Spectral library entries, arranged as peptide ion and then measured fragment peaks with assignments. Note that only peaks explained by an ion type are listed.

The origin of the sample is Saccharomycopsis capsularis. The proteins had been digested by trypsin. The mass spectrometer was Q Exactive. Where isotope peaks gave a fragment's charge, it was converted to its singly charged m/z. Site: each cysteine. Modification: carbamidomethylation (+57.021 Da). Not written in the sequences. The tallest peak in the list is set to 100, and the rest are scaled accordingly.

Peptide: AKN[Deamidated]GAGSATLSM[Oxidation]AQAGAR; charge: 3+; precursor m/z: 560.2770
1. (175.1182 35) [y1]
2. (187.1433 13) [int. TL-28]
3. (200.1382 32) [b2]
4. (201.1226 19) [int. LS]
5. (215.1379 9) [int. TL]
6. (235.0738 13) [int. SM[Oxidation]]
7. (298.1404 36) [b3-17]
8. (303.1757 34) [y3]
9. (315.1644 25) [b3]
10. (357.1851 12) [y4-17]
11. (371.1803 13) [b9-18(2+)]
12. (374.2122 72) [y4]
13. (404.1918 9) [y8(2+)]
14. (485.2429 10) [y5-17]
15. (502.2693 71) [y5]
16. (573.3076 100) [y6]
17. (587.2723 10) [b7]
18. (656.3450 46) [y7-64]
19. (658.3110 14) [b8]
20. (720.3467 29) [y7]
21. (741.3475 29) [b9-18]
22. (743.3749 97) [y8-64]
23. (759.3594 23) [b9]
24. (807.3732 46) [y8]
Chance of being right: 0.90